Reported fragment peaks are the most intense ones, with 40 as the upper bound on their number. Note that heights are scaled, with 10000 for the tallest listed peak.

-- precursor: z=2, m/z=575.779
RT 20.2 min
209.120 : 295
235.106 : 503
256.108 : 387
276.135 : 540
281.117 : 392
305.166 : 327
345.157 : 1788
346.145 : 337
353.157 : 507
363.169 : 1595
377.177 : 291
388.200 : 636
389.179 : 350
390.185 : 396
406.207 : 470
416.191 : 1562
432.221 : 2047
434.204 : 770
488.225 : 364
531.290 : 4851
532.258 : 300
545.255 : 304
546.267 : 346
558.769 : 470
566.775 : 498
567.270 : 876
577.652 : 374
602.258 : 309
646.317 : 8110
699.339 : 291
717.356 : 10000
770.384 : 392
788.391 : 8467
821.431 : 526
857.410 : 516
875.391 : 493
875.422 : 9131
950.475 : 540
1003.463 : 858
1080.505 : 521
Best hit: AGFSAADVQER
Certainty: almost certain, 99%
Formula: C48H75N15O18
Theoretical neutral mass: 1149.5415 Da
Bond coverage: 6 of 10
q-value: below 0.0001
From protein: 2-dehydro-3-deoxyphosphogalactonate aldolase, hypothetical (BruAb2_0295, Q579F5)
Location: 187-197
Measured neutral mass: 1149.543 Da
Ion assignments: internal FS at 235.106, b3 at 276.135, b4-H2O at 345.157, b4 at 363.169, a5 at 406.207, b5-H2O at 416.191, y3 at 432.221, b5 at 434.204, y4 at 531.290, precursor-H2O++ at 566.775, precursor-NH3++ at 567.270, b7-H2O at 602.258, y5 at 646.317, y6-H2O at 699.339, y6 at 717.356, y7-H2O at 770.384, y7 at 788.391, y8-H2O at 857.410, y8 at 875.422

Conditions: The sample analysed here came from Brucella abortus. Conditions of this sample: material: cell lysate; extract: Strep-tag affinity pull-down of MpcA (MagStrep XT beads). Protease for the digest: trypsin. The peptides were measured on timsTOF Pro.